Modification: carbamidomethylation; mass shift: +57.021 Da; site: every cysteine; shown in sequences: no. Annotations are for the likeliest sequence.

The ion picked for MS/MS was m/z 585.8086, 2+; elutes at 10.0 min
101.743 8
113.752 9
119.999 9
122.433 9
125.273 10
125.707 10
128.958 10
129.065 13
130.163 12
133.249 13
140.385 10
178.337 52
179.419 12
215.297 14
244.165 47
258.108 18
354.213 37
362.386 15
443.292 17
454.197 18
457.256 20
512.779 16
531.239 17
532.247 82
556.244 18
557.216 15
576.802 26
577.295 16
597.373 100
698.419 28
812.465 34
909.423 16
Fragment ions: y2 (244.165), y6 (597.373), y7 (698.419), y8 (812.465), y9^2 (457.256), b2 (129.065), b3 (258.108), y10-H2O^2 (512.779), b6-H2O (556.244), b6-NH3 (557.216), parent-H2O^2 (576.802), parent-NH3^2 (577.295), internal PAGK (354.213)
Putative peptide: AGETNTPAGKPK (99%)
Explained intensity: 53%
Backbone bonds with an ion: 6 of 11
Observed mass: 1169.603 Da
Order taken from the database: A1-G2, P7-K10, P11-K12

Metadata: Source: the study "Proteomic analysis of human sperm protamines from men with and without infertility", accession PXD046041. Derived from Homo sapiens. Recorded for this sample: material: sperm; extract: acid-extracted protamines, gel bands of protamine 1 and 2. Enzyme: trypsin. MS instrument: Orbitrap Fusion Lumos.